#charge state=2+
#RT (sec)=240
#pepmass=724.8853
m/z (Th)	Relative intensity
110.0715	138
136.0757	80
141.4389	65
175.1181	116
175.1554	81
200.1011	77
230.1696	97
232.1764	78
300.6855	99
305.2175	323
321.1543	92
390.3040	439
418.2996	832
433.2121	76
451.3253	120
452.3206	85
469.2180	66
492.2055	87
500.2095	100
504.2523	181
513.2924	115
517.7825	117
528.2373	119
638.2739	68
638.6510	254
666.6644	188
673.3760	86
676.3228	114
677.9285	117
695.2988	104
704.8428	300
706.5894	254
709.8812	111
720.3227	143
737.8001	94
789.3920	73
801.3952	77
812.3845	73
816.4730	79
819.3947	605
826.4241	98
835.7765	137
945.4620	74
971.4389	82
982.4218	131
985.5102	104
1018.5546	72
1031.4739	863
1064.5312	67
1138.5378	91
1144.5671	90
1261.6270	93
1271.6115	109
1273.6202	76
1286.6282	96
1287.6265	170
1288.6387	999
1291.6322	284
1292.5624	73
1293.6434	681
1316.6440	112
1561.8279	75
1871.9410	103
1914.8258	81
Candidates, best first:
1. [TMTpro]-LPDVSEAGGSGR, high
Chemical formula: C54[13C]7H102N16[15N]2O22; Share of listed intensity explained: 31%; Bonds covered: 7 of 11; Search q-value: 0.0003; Protein match: F-BAR domain only protein 1 (FCHO1, O14526); Location: 820-831; Measured neutral mass: 1447.756 Da; Order not fixed by the main ion series: P2-D3, G8-G11
Annotated peaks:
y11	1031.4739
b1	418.2996
y9	819.3947
a1	390.3040
y6	504.2523
y8	720.3227
y1	175.1181
b5	816.4730
y9-H2O	801.3952
y5	433.2121

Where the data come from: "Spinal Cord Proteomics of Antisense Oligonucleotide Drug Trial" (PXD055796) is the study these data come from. Sample from Homo sapiens. Experimental condition: run type: fraction series; material: spinal cord tissue; extract: high-pH reversed-phase peptide fraction; fraction: 62. The enzyme used for digestion was trypsin. Recorded with HCD fragmentation (instrument: Orbitrap Astral).